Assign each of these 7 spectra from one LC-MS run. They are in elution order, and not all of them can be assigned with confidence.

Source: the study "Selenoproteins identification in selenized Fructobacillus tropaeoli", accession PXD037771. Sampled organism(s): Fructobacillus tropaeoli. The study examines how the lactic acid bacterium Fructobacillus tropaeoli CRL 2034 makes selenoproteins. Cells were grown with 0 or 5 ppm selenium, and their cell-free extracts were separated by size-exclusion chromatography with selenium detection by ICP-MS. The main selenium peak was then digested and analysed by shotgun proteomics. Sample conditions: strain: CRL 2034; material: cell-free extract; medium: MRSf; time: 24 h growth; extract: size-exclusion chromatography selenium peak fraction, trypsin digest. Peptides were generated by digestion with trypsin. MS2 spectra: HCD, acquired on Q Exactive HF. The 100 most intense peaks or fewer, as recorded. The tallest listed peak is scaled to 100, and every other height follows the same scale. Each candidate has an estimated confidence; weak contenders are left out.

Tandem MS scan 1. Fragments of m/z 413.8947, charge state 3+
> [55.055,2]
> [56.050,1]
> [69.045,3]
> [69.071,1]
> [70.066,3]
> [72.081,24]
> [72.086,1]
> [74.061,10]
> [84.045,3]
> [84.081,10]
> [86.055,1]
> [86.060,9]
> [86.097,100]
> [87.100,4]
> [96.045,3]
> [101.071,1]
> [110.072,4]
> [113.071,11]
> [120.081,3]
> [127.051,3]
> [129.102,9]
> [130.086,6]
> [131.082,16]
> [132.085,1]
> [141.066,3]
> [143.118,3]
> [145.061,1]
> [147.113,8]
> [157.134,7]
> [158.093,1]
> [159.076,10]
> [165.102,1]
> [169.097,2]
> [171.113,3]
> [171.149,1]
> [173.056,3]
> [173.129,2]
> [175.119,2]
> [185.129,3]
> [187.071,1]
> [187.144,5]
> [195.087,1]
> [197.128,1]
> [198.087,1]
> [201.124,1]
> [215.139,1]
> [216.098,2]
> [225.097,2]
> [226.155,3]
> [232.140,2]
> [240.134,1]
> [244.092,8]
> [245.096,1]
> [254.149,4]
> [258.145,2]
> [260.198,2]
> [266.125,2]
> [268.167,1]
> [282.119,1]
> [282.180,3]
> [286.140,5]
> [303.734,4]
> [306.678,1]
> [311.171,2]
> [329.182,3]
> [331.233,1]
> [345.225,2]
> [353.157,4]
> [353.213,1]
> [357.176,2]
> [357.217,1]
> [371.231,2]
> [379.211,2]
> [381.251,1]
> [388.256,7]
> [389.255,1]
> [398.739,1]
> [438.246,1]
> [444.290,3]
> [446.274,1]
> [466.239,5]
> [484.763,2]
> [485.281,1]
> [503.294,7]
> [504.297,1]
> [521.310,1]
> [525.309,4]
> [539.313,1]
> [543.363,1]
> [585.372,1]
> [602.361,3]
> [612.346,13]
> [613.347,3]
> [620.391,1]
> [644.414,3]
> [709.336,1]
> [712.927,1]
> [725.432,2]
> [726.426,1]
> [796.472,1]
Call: GTLGDAISHGALK
How sure: almost certain
Not ruled out: -
Labelled peaks: 74.061 (y1++); 84.081 (imm(K-NH3)); 86.097 (imm(L/I)); 87.100 (imm(L/I) isotope); 110.072 (imm(H)); 129.102 (y1-H2O); 130.086 (y1-NH3); 131.082 (a2); 132.085 (a2 isotope); 141.066 (b2-H2O); 143.118 (internal LG-CO); 145.061 (internal GD-CO); 147.113 (y1); 157.134 (internal AI-CO); 159.076 (b2); 171.113 (internal LG); 173.056 (internal GD); 173.129 (internal IS-CO); 185.129 (internal AI); 187.071 (internal DA); 187.144 (internal TL-CO); 195.087 (internal HG); 197.128 (internal TL-H2O); 201.124 (internal IS); 215.139 (internal TL); 225.097 (internal SH); 244.092 (internal GDA); 245.096 (internal GDA isotope); 254.149 (b3-H2O); 260.198 (y2); 266.125 (internal HGA); 282.119 (internal SHG); 286.140 (internal LGD); 306.678 (y6++); 311.171 (b4-H2O); 329.182 (b4); 331.233 (y3); 353.157 (internal SHGA); 357.176 (internal LGDA); 371.231 (y4-NH3); 379.211 (internal HGAL); 388.256 (y4); 389.255 (y4 isotope); 398.739 (y8++); 484.763 (y10++); 525.309 (y5); 612.346 (y6); 613.347 (y6 isotope); 725.432 (y7); 796.472 (y8)

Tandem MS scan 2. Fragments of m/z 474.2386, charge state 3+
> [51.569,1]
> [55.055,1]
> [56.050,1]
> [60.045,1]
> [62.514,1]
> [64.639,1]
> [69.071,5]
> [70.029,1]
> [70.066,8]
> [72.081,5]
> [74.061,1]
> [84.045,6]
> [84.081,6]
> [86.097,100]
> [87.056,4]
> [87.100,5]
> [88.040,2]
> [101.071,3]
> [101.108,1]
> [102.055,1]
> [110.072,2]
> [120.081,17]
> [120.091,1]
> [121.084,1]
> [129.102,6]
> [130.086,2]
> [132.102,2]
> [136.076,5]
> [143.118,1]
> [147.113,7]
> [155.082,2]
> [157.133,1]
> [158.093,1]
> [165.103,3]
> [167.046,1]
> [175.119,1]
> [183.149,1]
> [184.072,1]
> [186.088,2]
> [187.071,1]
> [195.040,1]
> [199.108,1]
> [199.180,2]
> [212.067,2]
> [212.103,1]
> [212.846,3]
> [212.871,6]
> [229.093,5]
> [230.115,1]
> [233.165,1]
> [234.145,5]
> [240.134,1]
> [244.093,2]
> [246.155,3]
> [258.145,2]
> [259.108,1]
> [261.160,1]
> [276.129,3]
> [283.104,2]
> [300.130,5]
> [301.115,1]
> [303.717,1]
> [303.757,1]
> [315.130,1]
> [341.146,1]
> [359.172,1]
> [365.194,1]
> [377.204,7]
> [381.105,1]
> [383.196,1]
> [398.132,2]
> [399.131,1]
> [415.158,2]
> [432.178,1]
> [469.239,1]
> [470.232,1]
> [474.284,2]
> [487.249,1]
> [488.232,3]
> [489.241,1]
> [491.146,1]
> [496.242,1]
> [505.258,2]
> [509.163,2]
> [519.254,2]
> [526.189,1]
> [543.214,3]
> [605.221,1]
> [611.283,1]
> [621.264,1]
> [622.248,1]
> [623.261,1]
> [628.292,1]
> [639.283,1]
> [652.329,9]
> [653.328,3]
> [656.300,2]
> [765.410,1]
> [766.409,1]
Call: NNADQLIFQTEK
How sure: almost certain
Not ruled out: -
Labelled peaks: 74.061 (y1++); 84.045 (imm(E-H2O)); 84.081 (imm(K-NH3)); 86.097 (imm(L/I)); 87.056 (a1); 87.100 (imm(L/I) isotope); 88.040 (imm(D)); 101.071 (imm(Q)); 101.108 (imm(K)); 102.055 (imm(E)); 120.081 (imm(F)); 121.084 (imm(F) isotope); 129.102 (y1-H2O); 130.086 (y1-NH3); 147.113 (y1); 158.093 (internal NA-CO); 186.088 (internal NA); 187.071 (internal AD); 212.067 (b2-NH3); 212.103 (internal QT-H2O); 229.093 (b2); 230.115 (internal QT); 233.165 (internal IF-CO); 244.093 (internal DQ); 258.145 (y2-H2O); 261.160 (internal IF); 283.104 (b3-NH3); 300.130 (b3); 301.115 (internal NAD); 315.130 (internal ADQ); 377.204 (y3); 398.132 (b4-NH3); 415.158 (b4); 487.249 (y4-H2O); 488.232 (y4-NH3); 505.258 (y4); 526.189 (b5-NH3); 543.214 (b5); 652.329 (y5); 653.328 (y5 isotope); 656.300 (b6); 765.410 (y6); 766.409 (y6 isotope)

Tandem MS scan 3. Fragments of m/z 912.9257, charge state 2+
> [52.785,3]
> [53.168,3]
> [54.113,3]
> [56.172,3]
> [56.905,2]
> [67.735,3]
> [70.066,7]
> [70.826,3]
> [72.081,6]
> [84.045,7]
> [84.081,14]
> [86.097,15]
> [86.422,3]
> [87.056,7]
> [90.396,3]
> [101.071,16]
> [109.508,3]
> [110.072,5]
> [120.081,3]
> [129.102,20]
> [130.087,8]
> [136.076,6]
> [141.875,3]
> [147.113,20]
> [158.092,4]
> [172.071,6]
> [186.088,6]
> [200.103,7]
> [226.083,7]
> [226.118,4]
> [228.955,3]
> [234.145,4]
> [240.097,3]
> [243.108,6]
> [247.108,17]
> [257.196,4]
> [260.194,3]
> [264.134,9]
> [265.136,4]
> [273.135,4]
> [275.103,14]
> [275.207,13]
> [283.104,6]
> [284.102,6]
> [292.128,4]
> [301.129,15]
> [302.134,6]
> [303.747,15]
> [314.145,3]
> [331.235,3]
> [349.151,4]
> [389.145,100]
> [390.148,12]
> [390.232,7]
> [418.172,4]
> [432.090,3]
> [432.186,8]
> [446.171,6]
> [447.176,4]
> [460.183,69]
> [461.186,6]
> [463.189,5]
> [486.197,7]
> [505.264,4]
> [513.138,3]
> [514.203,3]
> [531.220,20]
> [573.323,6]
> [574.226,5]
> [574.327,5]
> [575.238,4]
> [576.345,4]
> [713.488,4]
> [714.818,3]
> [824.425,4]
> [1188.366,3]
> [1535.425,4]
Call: [Gln->pyro-Glu]-QYNAAQNVEATFDDKK
How sure: almost certain
Not ruled out: -
Labelled peaks: 72.081 (imm(V)); 84.045 (a1); 84.081 (imm(K-NH3)); 87.056 (imm(N)); 101.071 (imm(Q)); 120.081 (imm(F)); 129.102 (y1-H2O); 130.087 (y1-NH3); 136.076 (imm(Y)); 147.113 (y1); 158.092 (internal NA-CO); 186.088 (internal NA); 200.103 (internal AQ); 243.108 (internal QN); 247.108 (a2); 257.196 (y2-H2O); 275.103 (b2); 275.207 (y2); 302.134 (internal EAT); 314.145 (internal AQN); 349.151 (internal YNA); 389.145 (b3); 390.148 (b3 isotope); 390.232 (y3); 432.186 (a4); 460.183 (b4); 461.186 (b4 isotope); 505.264 (y4); 531.220 (b5)

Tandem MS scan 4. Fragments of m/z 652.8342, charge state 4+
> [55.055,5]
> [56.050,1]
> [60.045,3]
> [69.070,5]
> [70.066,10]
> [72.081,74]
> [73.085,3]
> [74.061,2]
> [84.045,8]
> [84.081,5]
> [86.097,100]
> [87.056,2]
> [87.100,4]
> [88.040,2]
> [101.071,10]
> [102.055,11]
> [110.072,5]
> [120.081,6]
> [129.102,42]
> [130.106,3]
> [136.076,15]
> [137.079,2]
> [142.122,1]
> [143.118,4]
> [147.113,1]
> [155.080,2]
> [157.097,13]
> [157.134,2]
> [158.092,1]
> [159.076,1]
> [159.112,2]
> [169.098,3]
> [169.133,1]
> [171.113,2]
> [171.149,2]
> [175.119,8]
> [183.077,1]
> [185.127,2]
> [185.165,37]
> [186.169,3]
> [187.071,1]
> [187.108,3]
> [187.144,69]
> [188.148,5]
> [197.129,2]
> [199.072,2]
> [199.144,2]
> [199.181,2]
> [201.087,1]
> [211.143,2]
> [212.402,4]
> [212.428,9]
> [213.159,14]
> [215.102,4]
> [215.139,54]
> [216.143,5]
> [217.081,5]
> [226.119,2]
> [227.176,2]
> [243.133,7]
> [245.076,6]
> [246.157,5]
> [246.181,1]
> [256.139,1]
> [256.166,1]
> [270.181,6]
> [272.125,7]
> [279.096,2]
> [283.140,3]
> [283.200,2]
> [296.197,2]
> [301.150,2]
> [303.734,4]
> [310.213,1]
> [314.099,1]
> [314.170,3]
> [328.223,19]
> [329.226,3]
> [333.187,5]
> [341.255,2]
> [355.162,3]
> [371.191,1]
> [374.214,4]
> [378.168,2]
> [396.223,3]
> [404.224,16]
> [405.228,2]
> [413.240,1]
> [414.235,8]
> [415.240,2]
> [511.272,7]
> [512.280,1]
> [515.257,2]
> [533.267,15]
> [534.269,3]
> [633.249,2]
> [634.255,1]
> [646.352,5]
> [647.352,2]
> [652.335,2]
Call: TILVGVDESEQGYHALSNAIHQAR
How sure: highly likely
Not ruled out: -
Labelled peaks: 60.045 (imm(S)); 72.081 (imm(V)); 73.085 (imm(V) isotope); 74.061 (a1); 84.045 (imm(E-H2O)); 86.097 (imm(L/I)); 87.056 (imm(N)); 87.100 (imm(L/I) isotope); 88.040 (imm(D)); 101.071 (imm(Q)); 102.055 (imm(E)); 110.072 (imm(H)); 129.102 (internal VG-CO); 130.106 (internal VG-CO isotope); 136.076 (imm(Y)); 137.079 (imm(Y) isotope); 157.097 (internal VG); 157.134 (internal AL-CO); 158.092 (y1-NH3); 175.119 (y1); 185.127 (internal AL); 185.165 (internal LV-CO); 186.169 (internal LV-CO isotope); 187.108 (internal VD-CO); 187.144 (a2); 188.148 (a2 isotope); 197.129 (b2-H2O); 199.072 (internal ES-H2O); 199.181 (internal IL-CO); 213.159 (internal LV); 215.102 (internal VD); 215.139 (b2); 216.143 (b2 isotope); 217.081 (internal ES); 227.176 (internal IL); 245.076 (internal DE); 246.157 (y2); 256.139 (y4++); 256.166 (internal VGV); 270.181 (internal LVG); 272.125 (internal GVD); 310.213 (b3-H2O); 328.223 (b3); 329.226 (b3 isotope); 371.191 (internal VGVD); 374.214 (y3); 511.272 (y4); 512.280 (y4 isotope)

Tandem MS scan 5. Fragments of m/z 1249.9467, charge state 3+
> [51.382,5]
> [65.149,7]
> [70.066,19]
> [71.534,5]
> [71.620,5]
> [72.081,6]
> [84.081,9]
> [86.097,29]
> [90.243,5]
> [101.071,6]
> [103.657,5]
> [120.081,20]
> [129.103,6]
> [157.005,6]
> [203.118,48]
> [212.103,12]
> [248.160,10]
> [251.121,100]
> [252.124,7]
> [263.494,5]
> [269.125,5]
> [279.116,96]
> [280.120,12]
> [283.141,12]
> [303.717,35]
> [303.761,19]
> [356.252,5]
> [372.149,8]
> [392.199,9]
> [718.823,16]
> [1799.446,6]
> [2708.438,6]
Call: FMLPNAEYLIHQPMGGAAGGTQQTDM[Oxidation]AIIADQLTK
How sure: less likely
Not ruled out: FMLPNAEYLIHQPM[Oxidation]GGAAGGTQQTDMAIIADQLTK (less likely)
Labelled peaks (best match): 70.066 (imm(P)); 84.081 (imm(K-NH3)); 86.097 (imm(L/I)); 101.071 (imm(Q)); 120.081 (imm(F)); 129.103 (y1-H2O); 212.103 (internal PN); 248.160 (y2); 251.121 (a2); 252.124 (a2 isotope); 279.116 (b2); 280.120 (b2 isotope); 283.141 (internal PNA); 392.199 (b3)

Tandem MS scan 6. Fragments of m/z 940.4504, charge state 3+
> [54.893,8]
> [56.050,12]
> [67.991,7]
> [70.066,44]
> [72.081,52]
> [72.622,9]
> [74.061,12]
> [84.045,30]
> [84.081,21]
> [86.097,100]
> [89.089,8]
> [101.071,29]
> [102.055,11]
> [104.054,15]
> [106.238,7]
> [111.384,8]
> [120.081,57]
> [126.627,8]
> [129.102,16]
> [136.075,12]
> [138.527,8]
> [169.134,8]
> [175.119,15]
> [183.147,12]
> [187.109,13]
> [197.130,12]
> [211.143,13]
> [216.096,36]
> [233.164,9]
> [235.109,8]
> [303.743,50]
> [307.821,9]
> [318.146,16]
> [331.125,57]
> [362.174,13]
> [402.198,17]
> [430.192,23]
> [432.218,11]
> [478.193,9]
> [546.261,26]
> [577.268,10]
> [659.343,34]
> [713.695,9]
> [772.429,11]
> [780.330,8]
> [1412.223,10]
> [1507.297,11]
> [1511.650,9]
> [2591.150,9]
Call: SQDVFFGDFPLMTEQGTFIINGAER
How sure: highly likely
Not ruled out: -
Labelled peaks: 70.066 (imm(P)); 72.081 (imm(V)); 74.061 (imm(T)); 84.045 (imm(E-H2O)); 86.097 (imm(L/I)); 101.071 (imm(Q)); 102.055 (imm(E)); 104.054 (imm(M)); 120.081 (imm(F)); 175.119 (y1); 183.147 (internal PL-CO); 211.143 (internal PL); 216.096 (b2); 331.125 (b3); 402.198 (a4); 430.192 (b4); 432.218 (y4); 546.261 (y5); 659.343 (y6); 772.429 (y7)

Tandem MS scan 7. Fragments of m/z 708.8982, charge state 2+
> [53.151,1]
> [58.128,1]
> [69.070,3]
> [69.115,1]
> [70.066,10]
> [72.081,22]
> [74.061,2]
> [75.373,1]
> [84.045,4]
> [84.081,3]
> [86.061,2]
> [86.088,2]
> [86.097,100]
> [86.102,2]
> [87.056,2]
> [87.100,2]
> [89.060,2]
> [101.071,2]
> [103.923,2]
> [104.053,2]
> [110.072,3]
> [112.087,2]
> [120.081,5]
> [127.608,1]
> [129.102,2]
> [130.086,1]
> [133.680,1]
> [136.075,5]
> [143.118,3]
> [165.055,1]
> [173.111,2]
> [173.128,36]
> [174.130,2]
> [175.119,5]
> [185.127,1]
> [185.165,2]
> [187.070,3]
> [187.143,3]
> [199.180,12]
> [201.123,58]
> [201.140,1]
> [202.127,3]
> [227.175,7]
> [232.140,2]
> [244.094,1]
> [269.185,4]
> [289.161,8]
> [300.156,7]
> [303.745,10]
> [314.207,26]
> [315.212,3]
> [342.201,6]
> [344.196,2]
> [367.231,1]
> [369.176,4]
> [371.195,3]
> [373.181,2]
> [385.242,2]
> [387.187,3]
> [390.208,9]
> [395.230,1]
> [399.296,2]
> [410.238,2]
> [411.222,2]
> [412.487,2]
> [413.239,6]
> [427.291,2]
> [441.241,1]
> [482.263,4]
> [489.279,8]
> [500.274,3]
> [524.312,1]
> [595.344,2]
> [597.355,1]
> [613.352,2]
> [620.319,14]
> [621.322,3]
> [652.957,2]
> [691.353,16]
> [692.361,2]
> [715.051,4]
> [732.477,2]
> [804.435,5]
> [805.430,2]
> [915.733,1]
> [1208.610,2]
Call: SIIIDALAMVTGGR
How sure: almost certain
Not ruled out: -
Labelled peaks: 72.081 (imm(V)); 74.061 (imm(T)); 86.097 (imm(L/I)); 87.100 (imm(L/I) isotope); 104.053 (imm(M)); 112.087 (imm(R-NH3)); 173.128 (a2); 174.130 (a2 isotope); 175.119 (y1); 185.127 (internal AL); 187.070 (internal DA); 199.180 (internal II-CO); 201.123 (b2); 202.127 (b2 isotope); 227.175 (internal II); 232.140 (y2); 289.161 (y3); 300.156 (internal IDA); 314.207 (b3); 315.212 (b3 isotope); 342.201 (internal IID); 371.195 (internal DALA); 373.181 (y4-NH3); 390.208 (y4); 399.296 (a4); 413.239 (internal IIDA); 427.291 (b4); 489.279 (y5); 524.312 (b5-H2O); 595.344 (b6-H2O); 613.352 (b6); 620.319 (y6); 621.322 (y6 isotope); 691.353 (y7); 692.361 (y7 isotope); 804.435 (y8)